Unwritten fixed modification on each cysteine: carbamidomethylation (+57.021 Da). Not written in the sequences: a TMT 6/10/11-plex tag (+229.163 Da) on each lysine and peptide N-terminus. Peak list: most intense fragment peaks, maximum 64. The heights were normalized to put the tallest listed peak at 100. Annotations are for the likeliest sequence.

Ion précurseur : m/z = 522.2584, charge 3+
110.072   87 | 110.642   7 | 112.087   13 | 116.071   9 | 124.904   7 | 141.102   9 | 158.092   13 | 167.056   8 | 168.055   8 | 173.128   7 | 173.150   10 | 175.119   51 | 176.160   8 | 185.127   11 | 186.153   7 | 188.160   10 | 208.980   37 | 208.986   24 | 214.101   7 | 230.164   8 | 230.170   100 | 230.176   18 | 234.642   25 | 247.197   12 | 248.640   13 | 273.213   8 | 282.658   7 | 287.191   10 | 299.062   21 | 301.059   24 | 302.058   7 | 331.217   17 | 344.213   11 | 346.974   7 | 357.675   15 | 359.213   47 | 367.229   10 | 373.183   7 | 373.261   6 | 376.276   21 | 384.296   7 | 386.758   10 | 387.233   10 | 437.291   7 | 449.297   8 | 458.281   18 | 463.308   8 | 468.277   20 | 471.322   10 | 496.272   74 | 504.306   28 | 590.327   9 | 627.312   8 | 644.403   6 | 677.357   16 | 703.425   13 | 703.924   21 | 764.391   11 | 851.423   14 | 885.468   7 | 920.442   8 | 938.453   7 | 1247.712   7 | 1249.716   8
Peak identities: 175.12 [y1], 590.33 [y5], 677.36 [y6], 764.39 [y7], 851.42 [y8], 938.45 [y9], 359.21 [b1], 496.27 [b2], 248.64 [b2^2], 627.31 [b3], 357.68 [b4^2], 158.09 [y1-NH3], 373.18 [y3-NH3], 920.44 [y9-H2O], 331.22 [a1], 468.28 [a2], 110.07 [immonium H], 112.09 [immonium R-NH3], 230.17 [tag ion]
Match: EHMSSSSSLQSR, 0.99
Modifications: only the fixed ones
Formula: C59[13C]4H106N19[15N]O24S
Calculated mass: 1563.7514 Da
Bonds covered: 8 of 11
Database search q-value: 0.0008
Protein: Histone deacetylase complex subunit SAP130 (SAP130, Q9H0E3)
Measured neutral mass: 1563.753 Da

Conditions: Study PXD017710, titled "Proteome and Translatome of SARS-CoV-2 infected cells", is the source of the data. In terms of species, the sample is from Homo sapiens. Sample conditions: run type: fraction series; material: cells; fraction: 7. The digest was prepared with trypsin. Which instrument and fragmentation? Q Exactive HF and HCD.